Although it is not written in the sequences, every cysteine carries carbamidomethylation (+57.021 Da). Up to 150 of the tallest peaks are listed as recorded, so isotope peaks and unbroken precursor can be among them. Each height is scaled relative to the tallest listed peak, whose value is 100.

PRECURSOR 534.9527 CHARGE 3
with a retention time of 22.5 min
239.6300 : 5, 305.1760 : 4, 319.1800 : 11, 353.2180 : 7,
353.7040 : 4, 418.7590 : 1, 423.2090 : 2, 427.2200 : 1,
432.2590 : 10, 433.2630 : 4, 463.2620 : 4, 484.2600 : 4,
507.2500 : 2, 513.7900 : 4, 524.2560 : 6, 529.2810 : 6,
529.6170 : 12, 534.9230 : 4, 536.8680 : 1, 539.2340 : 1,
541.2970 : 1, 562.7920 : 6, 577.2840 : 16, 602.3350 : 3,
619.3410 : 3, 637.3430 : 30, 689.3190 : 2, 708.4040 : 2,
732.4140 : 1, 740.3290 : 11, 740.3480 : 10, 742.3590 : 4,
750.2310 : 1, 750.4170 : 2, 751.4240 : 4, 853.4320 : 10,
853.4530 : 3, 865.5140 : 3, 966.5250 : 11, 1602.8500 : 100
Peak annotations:
  319.1800 b5++
  423.2090 b3+
  427.2200 y7++
  432.2590 b7++
  513.7900 b8++
  524.2560 b4+
  529.2810 precursor-NH3+++
  562.7920 b9-NH3++
  577.2840 y5+
  619.3410 b5-H2O+
  637.3430 b5+
  732.4140 b6-H2O+
  740.3480 y6+
  750.4170 b6+
  853.4320 y7+
  966.5250 y8+
  1602.8500 precursor+
Top hit: ERHTLIIYDDLSK
ID confidence: firm
Not ruled out: none in contention
Modified residues: none
Formula: C71H115N19O23
Error: -3.1 ppm
Stretches of unproven order: E1-H3, D9-K13

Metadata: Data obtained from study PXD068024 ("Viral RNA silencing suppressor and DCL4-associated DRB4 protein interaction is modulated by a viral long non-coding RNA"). The specimen is from Nicotiana benthamiana. Recorded for this sample: material: leaf; treatment: TurboID-EYFP-p14 (bait); extract: streptavidin enrichment of biotinylated proteins; dose: 200 µM biotin; time: 40 h post-infiltration plus 6 h biotin; method: timsTOF Pro 2, DDA. Digestion enzyme: trypsin.